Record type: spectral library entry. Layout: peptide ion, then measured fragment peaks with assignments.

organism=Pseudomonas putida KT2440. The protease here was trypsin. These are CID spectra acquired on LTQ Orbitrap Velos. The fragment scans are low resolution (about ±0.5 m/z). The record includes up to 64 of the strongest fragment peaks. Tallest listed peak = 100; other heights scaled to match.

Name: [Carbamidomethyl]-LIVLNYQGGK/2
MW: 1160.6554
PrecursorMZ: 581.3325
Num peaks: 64
200.2 2
201.2 4
211.2 3
256.3 34 a2
257.3 3
261.2 3 y3
284.3 20 b2
285.4 2
338.4 2
341.3 4
383.4 18 b3
384.3 6 b3 isotope
385.3 4
480.7 3
481.4 2
489.0 2
494.3 9
496.3 6 b4
513.3 7
528.4 2
536.5 2
540.5 9
544.3 3
545.3 4
546.3 4
548.4 2
549.5 7
550.4 5
551.3 2
552.3 8 y5
553.5 7
554.3 8
610.4 2 b5
621.5 9
640.3 2
656.8 3
666.3 29 y6
667.4 6 y6 isotope
692.3 2
697.9 4
703.8 11
741.0 14
758.4 7
759.4 11
760.5 4
763.6 2
769.6 12
773.5 3 b6
779.4 33 y7
780.4 10 y7 isotope
819.5 2
825.1 2
833.5 4
845.5 6
846.4 12
847.4 5
861.5 4 y8-NH3
878.5 100 y8
879.4 33 y8 isotope
896.4 4
897.4 4
901.5 2 b7
936.5 3
991.5 3 y9
Confidence: 0.85

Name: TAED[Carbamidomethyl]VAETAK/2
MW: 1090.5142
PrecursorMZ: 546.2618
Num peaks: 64
173.1 19 b2
199.1 5
218.3 6 y2
284.2 19 b3-H2O
301.3 4
302.3 21 b3
311.3 12
319.3 23 y3
327.3 7
329.3 5
345.4 5
355.3 10
373.3 5
381.2 7
382.3 6
383.3 19
384.3 5
399.4 11
412.3 7
417.3 22
427.2 4
430.3 6 y4-H2O
438.3 5
442.3 6
448.3 45 y4
449.4 9 y4 isotope
451.5 12
454.2 13
456.3 9 b4-H2O
458.3 6
460.4 63 y8++
465.3 8
466.3 5
473.4 6
474.3 13 b4
482.3 8
483.2 22
484.3 6
491.3 7
495.7 6
499.3 6
501.3 8 y5-H2O
509.2 31
510.3 19
511.3 6
517.3 7
519.3 99 y5
520.3 23 y5 isotope
555.3 11 b5-H2O
573.2 15 b5
583.2 4
618.4 50 y6
619.4 12 y6 isotope
626.3 8 b6-H2O
644.3 10 b6
755.4 5 b7-H2O
773.4 7
790.4 65 y7
791.4 21 y7 isotope
901.4 7 y8-H2O
919.4 100 y8
920.5 32 y8 isotope
927.5 5 b9-H2O
990.6 5 y9
Confidence: 0.90

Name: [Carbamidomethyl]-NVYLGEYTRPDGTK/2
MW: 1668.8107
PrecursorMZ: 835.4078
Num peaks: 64
243.2 17 a2
271.3 25 b2
305.3 22 y3
434.3 26 b3
517.1 27
608.5 15
649.5 14
673.4 17 y6
700.5 78 y12++
701.4 17
741.5 13
749.7 14
750.5 13
753.3 12
754.7 16
755.4 21
760.3 12
761.4 16
762.7 19
765.6 17
770.5 13
771.5 23
774.4 32 y7
775.5 16 y7 isotope
776.3 15
777.5 12
781.0 18
782.2 15
783.1 21
786.5 12
787.8 17
789.6 24
791.4 29
792.4 15
794.6 18
798.6 40
799.3 37
800.3 38
801.3 16
802.6 24
803.6 16
804.5 27
805.3 12
806.4 19
808.4 22
937.5 37 y8
938.5 20 y8 isotope
993.6 13
1066.5 20 y9
1105.5 14 y10-H2O
1123.5 100 y10
1124.5 67 y10 isotope
1125.6 15
1153.7 29 b9
1154.6 14 b9 isotope
1236.6 50 y11
1237.7 34 y11 isotope
1238.6 13
1365.6 38 b11
1366.6 26 b11 isotope
1367.6 13
1399.7 79 y12
1400.6 60 y12 isotope
1401.7 20
Confidence: 0.85

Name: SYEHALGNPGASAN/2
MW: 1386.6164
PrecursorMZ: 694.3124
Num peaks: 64
498.3 14 y6-H2O
499.2 17 b4-H2O or y6-NH3
516.2 93 y6
517.2 21 b4
538.2 6
540.5 7
549.2 10
549.8 7
555.2 6
565.0 6
574.6 5
575.4 10
576.5 6
579.0 6
583.9 31
588.2 9 b5
589.3 5
592.7 11
593.4 10
605.5 9
610.0 5
610.7 14
611.4 7
614.4 8
619.5 73
620.4 10
628.4 46 b13++
630.3 7 y7
631.3 5
632.3 5
638.0 5
639.2 5
640.9 8
642.0 9 y13-H2O++
643.5 10
644.4 9
645.6 6
648.4 6
649.4 7
650.3 24
651.5 7
652.6 6
653.5 5
654.8 9
657.5 8
658.4 15
659.4 10
661.9 13
663.1 16
664.5 10
666.4 9
667.6 7
701.4 13 b6
758.3 8 b7
759.4 5 b7 isotope
855.4 6 b8-NH3
872.4 100 b8
873.4 32 b8 isotope
932.5 6
969.5 5 b9
1026.5 5 b10
1097.5 21 b11
1098.4 17 b11 isotope
1184.5 9 b12
Confidence: 0.99